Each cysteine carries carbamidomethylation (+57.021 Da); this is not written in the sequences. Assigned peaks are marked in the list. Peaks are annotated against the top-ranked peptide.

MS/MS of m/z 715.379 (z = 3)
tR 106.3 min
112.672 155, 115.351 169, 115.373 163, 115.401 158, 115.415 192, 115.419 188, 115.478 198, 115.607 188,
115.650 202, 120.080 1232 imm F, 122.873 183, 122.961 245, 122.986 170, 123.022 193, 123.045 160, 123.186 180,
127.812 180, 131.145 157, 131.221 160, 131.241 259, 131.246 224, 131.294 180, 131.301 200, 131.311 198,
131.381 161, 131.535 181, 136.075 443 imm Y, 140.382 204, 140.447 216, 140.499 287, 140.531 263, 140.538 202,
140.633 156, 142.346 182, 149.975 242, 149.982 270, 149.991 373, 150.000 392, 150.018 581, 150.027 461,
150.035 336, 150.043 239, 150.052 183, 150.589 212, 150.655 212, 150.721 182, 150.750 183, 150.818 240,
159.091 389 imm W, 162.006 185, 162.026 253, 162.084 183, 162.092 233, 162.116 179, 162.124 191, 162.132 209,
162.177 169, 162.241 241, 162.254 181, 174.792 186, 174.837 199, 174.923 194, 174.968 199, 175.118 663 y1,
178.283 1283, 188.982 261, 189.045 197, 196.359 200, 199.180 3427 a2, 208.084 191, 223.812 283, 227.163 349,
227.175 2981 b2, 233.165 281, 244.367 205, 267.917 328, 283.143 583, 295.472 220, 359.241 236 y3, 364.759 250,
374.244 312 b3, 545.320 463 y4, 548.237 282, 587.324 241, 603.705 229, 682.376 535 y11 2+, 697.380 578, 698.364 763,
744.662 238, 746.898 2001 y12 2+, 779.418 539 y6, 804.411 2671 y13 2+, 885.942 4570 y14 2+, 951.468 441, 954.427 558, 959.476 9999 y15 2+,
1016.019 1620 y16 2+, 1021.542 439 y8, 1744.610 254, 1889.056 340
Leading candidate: LLFYDEVSRLESFWALR - very strong, 99%
Calculated monoisotopic mass: 2143.1102 Da
Explained intensity: 60%
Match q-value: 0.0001
Protein match: Serine/threonine-protein kinase 11-interacting protein (STK11IP, Q8N1F8)
Position in protein: 1034-1050
Protein's organism: Homo sapiens
Observed mass: 2143.115 Da

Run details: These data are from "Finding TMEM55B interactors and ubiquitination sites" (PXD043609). Organism(s): Homo sapiens. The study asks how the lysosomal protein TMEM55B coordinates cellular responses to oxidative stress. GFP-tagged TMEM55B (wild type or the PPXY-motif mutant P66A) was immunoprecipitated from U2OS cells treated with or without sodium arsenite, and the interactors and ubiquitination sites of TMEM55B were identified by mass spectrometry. Conditions of this sample: strain: U2OS; material: cells; genotype: overexpression of TMEM55B-GFP; extract: GFP immunoprecipitation, gel bands. Peptides were produced with trypsin as the protease. Note that the data were acquired on Orbitrap Fusion Lumos with HCD fragmentation.